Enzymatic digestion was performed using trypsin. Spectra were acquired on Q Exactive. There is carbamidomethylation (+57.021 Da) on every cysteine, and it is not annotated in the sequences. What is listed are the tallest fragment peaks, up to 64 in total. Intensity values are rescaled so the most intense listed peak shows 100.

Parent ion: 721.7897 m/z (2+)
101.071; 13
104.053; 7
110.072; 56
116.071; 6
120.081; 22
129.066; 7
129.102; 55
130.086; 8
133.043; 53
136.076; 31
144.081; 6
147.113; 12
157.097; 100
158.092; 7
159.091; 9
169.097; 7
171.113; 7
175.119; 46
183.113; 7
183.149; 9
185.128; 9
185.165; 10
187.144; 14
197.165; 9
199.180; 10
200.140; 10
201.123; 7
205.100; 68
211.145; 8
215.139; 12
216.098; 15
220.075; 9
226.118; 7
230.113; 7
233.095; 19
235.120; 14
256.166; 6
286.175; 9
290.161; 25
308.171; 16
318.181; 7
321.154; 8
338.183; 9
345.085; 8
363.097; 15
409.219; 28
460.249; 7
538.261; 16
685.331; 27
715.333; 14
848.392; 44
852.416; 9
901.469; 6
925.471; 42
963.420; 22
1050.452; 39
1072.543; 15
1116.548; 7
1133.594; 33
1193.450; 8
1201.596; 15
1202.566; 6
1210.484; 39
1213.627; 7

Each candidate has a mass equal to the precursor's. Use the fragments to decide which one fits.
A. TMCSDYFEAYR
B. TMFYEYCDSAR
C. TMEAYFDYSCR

A: TMCSDYFEAYR. b and y ions matched to peaks: 10 for A, 3 for B and 3 for C.

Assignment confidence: confident
Peak annotations:
y1 175.119
y2 338.183
y3 409.219
y4 538.261
y5 685.331
y6 848.392
y7 963.420
y8 1050.452
y9 1210.484
b2 233.095
y1-17 158.092
y2-17 321.154
y9-17 1193.450
a2 205.100
internal CSD-18 345.085
internal CSD 363.097
imm. M 104.053
imm. F 120.081
imm. C(cam) 133.043
imm. Y 136.076